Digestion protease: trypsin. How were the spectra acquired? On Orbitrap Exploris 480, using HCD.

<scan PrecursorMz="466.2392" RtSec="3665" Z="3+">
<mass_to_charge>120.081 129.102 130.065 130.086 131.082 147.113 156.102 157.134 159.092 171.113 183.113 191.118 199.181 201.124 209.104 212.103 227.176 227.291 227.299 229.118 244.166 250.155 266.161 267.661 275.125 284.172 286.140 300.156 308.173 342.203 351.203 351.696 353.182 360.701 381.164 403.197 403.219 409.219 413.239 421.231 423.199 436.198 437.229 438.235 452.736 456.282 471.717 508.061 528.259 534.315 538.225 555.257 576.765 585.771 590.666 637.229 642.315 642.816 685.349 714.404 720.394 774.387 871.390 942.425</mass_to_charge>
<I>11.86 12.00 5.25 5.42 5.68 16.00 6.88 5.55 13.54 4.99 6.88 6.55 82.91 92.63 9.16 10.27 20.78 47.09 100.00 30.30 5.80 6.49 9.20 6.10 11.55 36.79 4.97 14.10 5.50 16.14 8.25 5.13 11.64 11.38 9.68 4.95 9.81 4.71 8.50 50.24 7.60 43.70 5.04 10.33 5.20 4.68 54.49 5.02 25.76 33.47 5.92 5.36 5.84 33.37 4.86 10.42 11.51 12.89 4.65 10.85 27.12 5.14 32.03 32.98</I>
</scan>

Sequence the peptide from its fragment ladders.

The precursor's neutral mass is 1395.696 Da, given m/z 466.2392 and charge 3+.

Take water plus a proton (19.018) as the start and read the y series from the C-terminus:
y1 147.113: +128.095 = K
y2 284.172: +137.059 = H
y3 421.231: +137.059 = H
y4 534.315: +113.084 = L/I
y5 720.394: +186.079 = W
y6 871.390: +150.996 = C(+47.98)
y7 942.425: +71.035 = A
Last y ion to whole peptide (MH+): 454.28 = an unread stretch

b series, N-terminal end first, starting from the mass of a proton (1.007):
b2 227.176: +226.169 = a gap consistent with L/I + L/I
b3 342.203: +115.027 = D

Between the cleavages of b 342.203 and y 942.425, by the precursor mass: 113.08 = L/I

Sequence with mass gaps: (226.169 Da)DLAC(triox)WLHHK. I and L are not distinguished.

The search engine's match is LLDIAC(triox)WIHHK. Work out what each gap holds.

226.169: LL, 226.168 by calculation
Its calculated mass is 1395.697 Da, and the precursor gives 1395.696.

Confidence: fairly confident
Peak annotations: 129.102 (y1-H2O), 130.086 (y1-NH3), 147.113 (y1), 159.092 (imm(W)), 199.181 (a2), 201.124 (int(LD-CO)), 227.176 (b2), 229.118 (int(LD)), 266.161 (y2-H2O), 267.661 (y4^2), 275.125 (int(HH)), 284.172 (y2), 300.156 (int(DIA)), 342.203 (b3), 360.701 (y5^2), 403.219 (y3-H2O), 413.239 (int(LDIA)), 421.231 (y3), 436.198 (y6^2), 437.229 (int(WIH)), 471.717 (y7^2), 528.259 (y8^2), 534.315 (y4), 576.765 (y9-H2O^2), 585.771 (y9^2), 642.315 (y10^2), 642.816 (y10^2+i), 720.394 (y5), 871.390 (y6), 942.425 (y7)